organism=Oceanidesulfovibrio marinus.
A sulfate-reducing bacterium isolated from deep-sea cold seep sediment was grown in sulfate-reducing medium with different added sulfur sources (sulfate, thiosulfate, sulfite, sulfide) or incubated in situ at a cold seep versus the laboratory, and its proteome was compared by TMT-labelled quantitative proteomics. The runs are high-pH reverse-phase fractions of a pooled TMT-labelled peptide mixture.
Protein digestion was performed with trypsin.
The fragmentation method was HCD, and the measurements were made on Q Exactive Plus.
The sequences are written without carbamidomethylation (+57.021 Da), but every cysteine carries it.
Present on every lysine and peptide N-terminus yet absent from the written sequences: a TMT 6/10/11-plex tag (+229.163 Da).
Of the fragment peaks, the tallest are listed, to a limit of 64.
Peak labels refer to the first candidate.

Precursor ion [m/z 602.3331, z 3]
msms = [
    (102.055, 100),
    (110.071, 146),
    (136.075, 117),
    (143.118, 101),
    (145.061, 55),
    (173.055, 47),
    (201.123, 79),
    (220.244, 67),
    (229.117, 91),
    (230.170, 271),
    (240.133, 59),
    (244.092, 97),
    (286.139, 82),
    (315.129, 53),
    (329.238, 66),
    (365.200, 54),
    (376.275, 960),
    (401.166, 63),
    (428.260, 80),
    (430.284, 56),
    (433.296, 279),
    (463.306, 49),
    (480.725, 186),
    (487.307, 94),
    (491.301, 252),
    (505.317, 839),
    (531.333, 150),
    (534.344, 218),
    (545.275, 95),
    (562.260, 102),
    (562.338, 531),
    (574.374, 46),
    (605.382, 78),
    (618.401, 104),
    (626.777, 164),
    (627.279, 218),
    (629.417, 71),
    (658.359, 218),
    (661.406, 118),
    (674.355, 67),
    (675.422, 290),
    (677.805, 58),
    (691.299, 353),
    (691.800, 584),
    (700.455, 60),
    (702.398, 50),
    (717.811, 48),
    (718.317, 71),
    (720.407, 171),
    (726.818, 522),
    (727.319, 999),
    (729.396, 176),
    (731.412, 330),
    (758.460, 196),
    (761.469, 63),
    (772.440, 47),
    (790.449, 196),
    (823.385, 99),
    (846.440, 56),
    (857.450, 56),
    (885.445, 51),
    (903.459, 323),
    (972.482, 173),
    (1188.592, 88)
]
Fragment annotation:
y1 +K: 376.275
y2 +G: 433.296
y3 +T: 534.344
y4 +A: 605.382
y5 +D: 720.407
b3 +ADE: 545.275
b4 +L: 658.359
b5 +A: 729.396
b6 +Q: 857.450
b7 +D: 972.482
y5-18: 702.398
internal AQD: 315.129
E immonium: 102.055
intact tag: 230.170
Leading candidate: ADELAQDIDATGK [very likely]
Modifications: only the fixed ones
Chemical formula: C71[13C]8H131N17[15N]2O28
Monoisotopic mass: 1803.9620 Da
Share of listed intensity explained: 25%
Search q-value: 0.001